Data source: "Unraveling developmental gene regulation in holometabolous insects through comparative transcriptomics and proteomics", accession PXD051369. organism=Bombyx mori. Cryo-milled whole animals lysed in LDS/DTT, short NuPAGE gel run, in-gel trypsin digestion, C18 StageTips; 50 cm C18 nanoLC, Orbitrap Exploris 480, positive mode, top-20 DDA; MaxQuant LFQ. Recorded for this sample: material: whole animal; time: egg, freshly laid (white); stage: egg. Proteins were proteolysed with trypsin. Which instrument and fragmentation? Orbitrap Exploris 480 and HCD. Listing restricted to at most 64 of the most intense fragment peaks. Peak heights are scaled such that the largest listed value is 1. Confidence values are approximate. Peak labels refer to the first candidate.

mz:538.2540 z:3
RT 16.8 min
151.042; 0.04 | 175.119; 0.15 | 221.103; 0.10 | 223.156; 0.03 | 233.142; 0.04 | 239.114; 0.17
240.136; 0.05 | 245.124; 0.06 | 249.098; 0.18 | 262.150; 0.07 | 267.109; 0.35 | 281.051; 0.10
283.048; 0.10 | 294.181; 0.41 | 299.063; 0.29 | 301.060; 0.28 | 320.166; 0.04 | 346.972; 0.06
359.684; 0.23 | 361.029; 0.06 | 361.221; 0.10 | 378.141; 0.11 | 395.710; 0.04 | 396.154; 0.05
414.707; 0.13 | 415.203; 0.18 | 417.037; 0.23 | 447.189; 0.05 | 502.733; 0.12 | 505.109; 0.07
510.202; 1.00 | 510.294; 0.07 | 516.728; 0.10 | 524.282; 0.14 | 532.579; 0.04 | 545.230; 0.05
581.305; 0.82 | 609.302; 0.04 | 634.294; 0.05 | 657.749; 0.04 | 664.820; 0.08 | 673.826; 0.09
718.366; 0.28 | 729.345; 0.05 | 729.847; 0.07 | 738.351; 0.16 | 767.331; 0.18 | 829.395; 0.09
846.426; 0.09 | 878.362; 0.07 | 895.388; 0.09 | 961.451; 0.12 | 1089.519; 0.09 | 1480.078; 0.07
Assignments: y1 at 175.119, a2 at 239.114, y2-NH3 at 245.124, b2-H2O at 249.098, y2 at 262.150, b2 at 267.109, y6++ at 359.684, y3 at 361.221, b3-H2O at 378.141, b3 at 396.154, y7-H2O++ at 414.707, y7-NH3++ at 415.203, b8++ at 516.728, y4 at 524.282, p-NH3+++ at 532.579, b9++ at 545.230, y5 at 581.305, y10++ at 609.302, b5-H2O at 634.294, y11-H2O++ at 664.820, y11++ at 673.826, y6 at 718.366, y12-H2O++ at 729.345, y12-NH3++ at 729.847, y12++ at 738.351, b6 at 767.331, y7-NH3 at 829.395, y7 at 846.426, b7-NH3 at 878.362, b7 at 895.388, y8 at 961.451, y9 at 1089.519
Peptide candidates:
* HEEKQDQHGYVSR (prob. 99%)
Modifications: none; Molecular formula: C67H101N23O24; Precursor mass error: +0.7 ppm; Protein match: SHSP domain-containing protein (101736652, A0A8R1WFA8); Organism: Bombyx mori; Order taken from the database: none